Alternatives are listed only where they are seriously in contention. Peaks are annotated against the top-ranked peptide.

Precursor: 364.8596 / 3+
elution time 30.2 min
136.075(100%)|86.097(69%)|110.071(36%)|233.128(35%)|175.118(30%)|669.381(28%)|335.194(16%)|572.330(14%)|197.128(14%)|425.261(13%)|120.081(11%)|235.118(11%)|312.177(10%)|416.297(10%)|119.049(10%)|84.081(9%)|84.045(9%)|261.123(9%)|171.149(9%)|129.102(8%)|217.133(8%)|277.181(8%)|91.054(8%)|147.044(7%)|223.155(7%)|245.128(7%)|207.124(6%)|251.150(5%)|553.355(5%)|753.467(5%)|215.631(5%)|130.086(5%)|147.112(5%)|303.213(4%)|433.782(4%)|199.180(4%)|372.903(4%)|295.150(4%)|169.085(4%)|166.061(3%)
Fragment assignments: 86.097 [immonium L/I]; 110.071 [immonium H]; 120.081 [immonium F]; 136.075 [immonium Y]; 175.118 [y(1)]; 217.133 [internal-PF-CO]; 223.155 [internal-IH-CO]; 233.128 [a(2)]; 245.128 [internal-PF]; 251.150 [internal-IH]; 261.123 [b(2)]; 295.150 [y(2)-NH3]; 312.177 [y(2)]; 335.194 [y(5)++]; 425.261 [y(3)]; 572.330 [y(4)]; 669.381 [y(5)]
Likeliest peptide: YPYPFIHR
Assignment confidence: 99%
Modifications: none; Chemical formula: C55H73N13O11; Theoretical neutral mass: 1091.5553 Da; Precursor error: +1.6 ppm; Matched intensity: 72%; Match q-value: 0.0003

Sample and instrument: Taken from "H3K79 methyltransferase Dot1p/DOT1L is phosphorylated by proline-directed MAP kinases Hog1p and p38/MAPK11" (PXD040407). The specimen is from Saccharomyces cerevisiae. The sample: material: purified Dot1p protein (gel band). Protein digestion was performed with trypsin. The instrument was Q Exactive HF.